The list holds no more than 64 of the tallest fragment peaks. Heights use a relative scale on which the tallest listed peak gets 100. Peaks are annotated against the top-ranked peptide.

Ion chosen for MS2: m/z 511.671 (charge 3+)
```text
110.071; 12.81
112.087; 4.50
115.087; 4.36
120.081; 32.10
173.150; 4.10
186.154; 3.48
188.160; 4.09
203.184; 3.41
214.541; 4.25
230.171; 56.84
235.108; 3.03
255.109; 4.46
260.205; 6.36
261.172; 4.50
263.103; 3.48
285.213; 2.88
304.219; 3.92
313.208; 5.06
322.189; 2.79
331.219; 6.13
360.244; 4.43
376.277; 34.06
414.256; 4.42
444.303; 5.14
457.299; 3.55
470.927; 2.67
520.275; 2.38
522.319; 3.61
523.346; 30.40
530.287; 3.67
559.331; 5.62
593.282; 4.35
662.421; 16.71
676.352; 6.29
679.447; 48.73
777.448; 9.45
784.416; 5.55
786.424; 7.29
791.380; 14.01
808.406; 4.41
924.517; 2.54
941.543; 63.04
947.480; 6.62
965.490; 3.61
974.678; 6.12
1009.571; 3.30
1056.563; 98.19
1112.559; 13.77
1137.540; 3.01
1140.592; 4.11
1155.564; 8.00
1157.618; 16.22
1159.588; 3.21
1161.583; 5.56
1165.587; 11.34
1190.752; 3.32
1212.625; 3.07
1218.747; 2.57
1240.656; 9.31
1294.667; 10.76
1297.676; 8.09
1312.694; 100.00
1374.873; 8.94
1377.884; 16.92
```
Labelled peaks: {"376.277": "y1", "974.678": "y4", "1190.752": "y6", "444.303": "b2", "559.331": "b3", "230.171": "intact tag"}
Candidate sequences:
1. [+229.1629]-ITDLK[+229.1629]QK[+229.1629], probability 0.85
Explained intensity: 14%
Protein's organism: Homo sapiens
Observed mass: 1531.991 Da

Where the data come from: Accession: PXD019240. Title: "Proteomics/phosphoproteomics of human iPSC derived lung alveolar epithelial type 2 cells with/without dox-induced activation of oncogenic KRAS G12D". Material from Homo sapiens was analysed. Sample conditions: strain: iPSC line with NKX2-1 GFP and SFTPC tdTomato reporters; material: iPSC-derived alveolar epithelial type 2 cells; genotype: doxycycline-inducible KRAS G12D in AAVS1; extract: whole proteome; tmt mix: doxycycline vs vehicle. Protease used: trypsin. The spectra were recorded on Q Exactive HF-X. These are deconvoluted peaks, so an ion of higher charge, the precursor included, can appear at its 1+ m/z.